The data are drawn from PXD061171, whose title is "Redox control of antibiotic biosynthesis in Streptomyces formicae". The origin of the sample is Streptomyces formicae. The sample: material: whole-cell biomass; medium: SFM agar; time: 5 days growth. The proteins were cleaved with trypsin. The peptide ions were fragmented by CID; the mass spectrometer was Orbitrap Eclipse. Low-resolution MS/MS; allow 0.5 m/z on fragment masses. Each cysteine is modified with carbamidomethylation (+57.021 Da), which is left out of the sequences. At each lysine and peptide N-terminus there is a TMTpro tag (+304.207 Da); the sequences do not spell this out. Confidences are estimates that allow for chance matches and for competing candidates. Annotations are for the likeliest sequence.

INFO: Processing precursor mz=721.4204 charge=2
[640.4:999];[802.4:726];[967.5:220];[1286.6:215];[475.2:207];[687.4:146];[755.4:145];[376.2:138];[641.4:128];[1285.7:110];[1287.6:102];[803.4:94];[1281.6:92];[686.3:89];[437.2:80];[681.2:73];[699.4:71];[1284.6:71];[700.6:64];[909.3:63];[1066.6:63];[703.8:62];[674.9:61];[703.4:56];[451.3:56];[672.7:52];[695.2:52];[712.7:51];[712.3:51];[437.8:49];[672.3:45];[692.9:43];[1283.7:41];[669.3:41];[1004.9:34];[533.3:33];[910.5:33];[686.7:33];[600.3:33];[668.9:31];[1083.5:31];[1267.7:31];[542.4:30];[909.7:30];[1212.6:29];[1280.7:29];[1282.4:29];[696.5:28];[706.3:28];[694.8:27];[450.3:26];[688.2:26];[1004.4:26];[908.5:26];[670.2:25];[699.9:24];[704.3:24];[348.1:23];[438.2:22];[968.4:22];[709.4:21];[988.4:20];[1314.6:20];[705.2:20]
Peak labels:
640.4,y6
755.4,y7
967.5,y9
1066.6,y10
376.2,b1
475.2,b2
687.4,b4
802.4,b5
1083.5,b8
1267.7,b10
669.3,b4-H2O
348.1,a1
641.4,y6 iso1
803.4,b5 iso1
968.4,y9 iso1
First choice: AVPDDPLAALR
Reliability: almost certain, 99%
Also possible: none in contention
Modified residues: only the fixed ones
Chemical formula: C58[13C]7H109N15[15N]2O19
Calculated monoisotopic mass: 1440.8261 Da
Precursor error: +0.1 ppm
Share of listed intensity explained: 56%
Backbone bonds with an ion: 6 of 10
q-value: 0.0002
Species: Streptomyces formicae
Order not fixed by the main ion series: P3-D4, P6-A8, A9-L10